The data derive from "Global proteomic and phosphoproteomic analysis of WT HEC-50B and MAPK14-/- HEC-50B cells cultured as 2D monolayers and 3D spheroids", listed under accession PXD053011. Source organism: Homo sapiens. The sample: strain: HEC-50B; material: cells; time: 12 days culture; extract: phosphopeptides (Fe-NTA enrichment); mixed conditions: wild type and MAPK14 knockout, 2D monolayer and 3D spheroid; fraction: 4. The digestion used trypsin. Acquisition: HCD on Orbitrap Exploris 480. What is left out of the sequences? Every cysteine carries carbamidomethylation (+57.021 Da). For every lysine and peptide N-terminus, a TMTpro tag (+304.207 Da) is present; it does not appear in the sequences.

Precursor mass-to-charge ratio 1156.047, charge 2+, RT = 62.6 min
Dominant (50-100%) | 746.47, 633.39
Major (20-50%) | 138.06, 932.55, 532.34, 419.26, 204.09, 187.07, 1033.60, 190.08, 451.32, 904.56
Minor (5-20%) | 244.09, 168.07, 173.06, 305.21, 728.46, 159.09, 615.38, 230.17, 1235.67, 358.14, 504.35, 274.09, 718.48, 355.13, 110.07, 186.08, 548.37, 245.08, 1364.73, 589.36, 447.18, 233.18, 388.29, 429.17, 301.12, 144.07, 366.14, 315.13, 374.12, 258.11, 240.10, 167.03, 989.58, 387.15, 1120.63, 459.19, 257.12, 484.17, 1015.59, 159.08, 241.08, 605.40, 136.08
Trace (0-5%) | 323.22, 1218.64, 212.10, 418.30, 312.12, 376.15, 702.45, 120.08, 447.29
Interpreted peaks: y_2 at 190.08 | y_4 at 376.15 | y_5 at 447.18 | b_1 at 419.26 | b_2 at 532.34 | b_3 at 633.39 | b_4 at 746.47 | b_5 at 932.55 | b_6 at 1033.60 | b_7 at 1120.63 | b_8 at 1235.67 | y_2-NH3 at 173.06 | y_3-H2O at 301.12 | y_4-H2O at 358.14 | y_5-H2O at 429.17 | b_3-H2O at 615.38 | b_4-H2O at 728.46 | b_6-H2O at 1015.59 | b_8-NH3 at 1218.64 | a_2 at 504.35 | a_3 at 605.40 | a_4 at 718.48 | a_5 at 904.56 | int GE-CO at 159.08 | int GE at 187.07 | int EAG-H2O at 240.10 | int DQ at 244.09 | int DE at 245.08 | int QQ at 257.12 | int EAG at 258.11 | int AGEG at 315.13 | int DEE at 374.12 | int EEAG at 387.15 | int SDQQ at 459.19 | imm. W at 159.09 | whole tag at 305.21
Suggested sequence: NLTLWTSDQQDEEAGEGN (90%)
Modifications: only the fixed ones
Calculated mass: 2310.0573 Da
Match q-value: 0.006
Species: Homo sapiens
Neutral mass: 2310.079 Da
Cleavage: one end was not made by the enzyme